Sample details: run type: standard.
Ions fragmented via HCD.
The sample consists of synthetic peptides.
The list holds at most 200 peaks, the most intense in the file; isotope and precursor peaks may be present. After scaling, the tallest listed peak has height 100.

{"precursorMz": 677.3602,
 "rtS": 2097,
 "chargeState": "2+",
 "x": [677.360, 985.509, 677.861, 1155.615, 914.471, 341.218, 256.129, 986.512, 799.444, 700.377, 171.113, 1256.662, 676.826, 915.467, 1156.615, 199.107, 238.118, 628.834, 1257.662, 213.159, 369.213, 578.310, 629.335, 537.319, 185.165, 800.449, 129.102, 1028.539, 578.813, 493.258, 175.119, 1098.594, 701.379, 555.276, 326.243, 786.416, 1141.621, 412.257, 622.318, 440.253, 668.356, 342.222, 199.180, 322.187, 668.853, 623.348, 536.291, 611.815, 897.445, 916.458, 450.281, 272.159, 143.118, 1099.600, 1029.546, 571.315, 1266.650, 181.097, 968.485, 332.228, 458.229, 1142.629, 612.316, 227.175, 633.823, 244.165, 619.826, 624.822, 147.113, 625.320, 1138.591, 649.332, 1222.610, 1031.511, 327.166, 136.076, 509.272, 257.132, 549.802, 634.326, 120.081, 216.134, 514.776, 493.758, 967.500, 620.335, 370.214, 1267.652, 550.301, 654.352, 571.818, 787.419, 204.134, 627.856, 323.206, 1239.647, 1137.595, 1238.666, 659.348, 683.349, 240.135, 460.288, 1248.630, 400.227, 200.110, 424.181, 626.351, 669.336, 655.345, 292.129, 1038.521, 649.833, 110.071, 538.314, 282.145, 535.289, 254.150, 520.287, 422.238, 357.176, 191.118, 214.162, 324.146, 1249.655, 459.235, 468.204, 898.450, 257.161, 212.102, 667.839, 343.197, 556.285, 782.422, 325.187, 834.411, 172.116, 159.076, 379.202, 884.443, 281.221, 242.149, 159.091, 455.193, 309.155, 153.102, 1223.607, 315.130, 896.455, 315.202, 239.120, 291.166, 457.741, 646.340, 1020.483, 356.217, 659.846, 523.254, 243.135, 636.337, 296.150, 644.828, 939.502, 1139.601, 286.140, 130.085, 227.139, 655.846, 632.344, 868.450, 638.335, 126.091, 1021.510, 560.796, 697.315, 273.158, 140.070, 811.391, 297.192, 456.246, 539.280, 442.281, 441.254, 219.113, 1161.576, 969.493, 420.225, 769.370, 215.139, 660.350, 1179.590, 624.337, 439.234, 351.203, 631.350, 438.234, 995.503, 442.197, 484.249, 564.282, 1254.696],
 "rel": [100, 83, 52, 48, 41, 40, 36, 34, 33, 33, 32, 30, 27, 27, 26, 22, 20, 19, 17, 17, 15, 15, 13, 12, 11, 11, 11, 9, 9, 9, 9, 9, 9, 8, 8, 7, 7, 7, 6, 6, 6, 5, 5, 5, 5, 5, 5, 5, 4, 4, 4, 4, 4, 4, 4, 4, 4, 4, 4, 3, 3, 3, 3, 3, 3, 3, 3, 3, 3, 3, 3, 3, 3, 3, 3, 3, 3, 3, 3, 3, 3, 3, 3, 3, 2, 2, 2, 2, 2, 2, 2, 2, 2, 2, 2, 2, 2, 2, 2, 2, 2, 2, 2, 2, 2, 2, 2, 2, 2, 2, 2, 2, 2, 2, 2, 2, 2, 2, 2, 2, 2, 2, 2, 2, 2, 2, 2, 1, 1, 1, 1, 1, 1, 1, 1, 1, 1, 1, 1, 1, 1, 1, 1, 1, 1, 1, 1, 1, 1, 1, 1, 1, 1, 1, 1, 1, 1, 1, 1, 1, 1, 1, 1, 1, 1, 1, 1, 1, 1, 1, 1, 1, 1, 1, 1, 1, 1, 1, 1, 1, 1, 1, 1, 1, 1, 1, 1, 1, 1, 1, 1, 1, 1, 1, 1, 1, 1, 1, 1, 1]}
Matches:
* PTGIADVYSKFR (confidence 99%)
Mods: none | Monoisotopic mass: 1352.7089 Da | Precursor mass error: -2.2 ppm | Precursor neutral mass: 1352.706 Da
Fragment matches: 677.360 precursor++, 985.509 y8, 677.861 precursor++ M+1, 1155.615 y10, 914.471 y7, 341.218 a4, 256.129 b3, 986.512 y8 M+1, 799.444 y6, 700.377 y5, 171.113 a2, 1256.662 y11, 915.467 y7 M+1, 1156.615 y10 M+1, 199.107 b2, 238.118 b3-H2O, 628.834 y11++, 1257.662 y11 M+1, 369.213 b4, 578.310 y10++, 629.335 y11++ M+1, 537.319 y4, 800.449 y6 M+1, 578.813 y10++ M+1, 493.258 y8++, 175.119 y1, 1098.594 y9, 701.379 y5 M+1, 555.276 b6, 412.257 a5, 440.253 b5, 668.356 precursor-H2O++, 342.222 a4 M+1, 322.187 y2, 668.853 precursor-H2O++ M+1, 897.445 y7-NH3, 450.281 y3, 272.159 TGI internal, 1099.600 y9 M+1, 181.097 b2-H2O, 968.485 y8-NH3, 619.826 y11-H2O++, 1138.591 y10-NH3, 136.076 imm. Y, 257.132 b3 M+1, 549.802 y9++, 120.081 imm. F, 216.134 SK internal, 493.758 y8++ M+1, 967.500 y8-H2O, 370.214 b4 M+1, 550.301 y9++ M+1, 1137.595 y10-H2O, 683.349 y5-NH3, 400.227 y6++, 200.110 b2 M+1, 254.150 TGI-H2O internal, 520.287 y4-NH3, 422.238 b5-H2O, 357.176 GIAD internal, 898.450 y7-NH3 M+1, 343.197 TGIA internal, 556.285 b6 M+1, 782.422 y6-NH3, 172.116 a2 M+1, 159.076 TG internal, 242.149 GIA internal, 896.455 y7-H2O, 239.120 b3-H2O M+1, 457.741 y7++, 636.337 b7-H2O, 1139.601 y10-NH3 M+1, 286.140 ADV internal, 441.254 b5 M+1, 969.493 y8-NH3 M+1, 351.203 b4-H2O, 484.249 y8-H2O++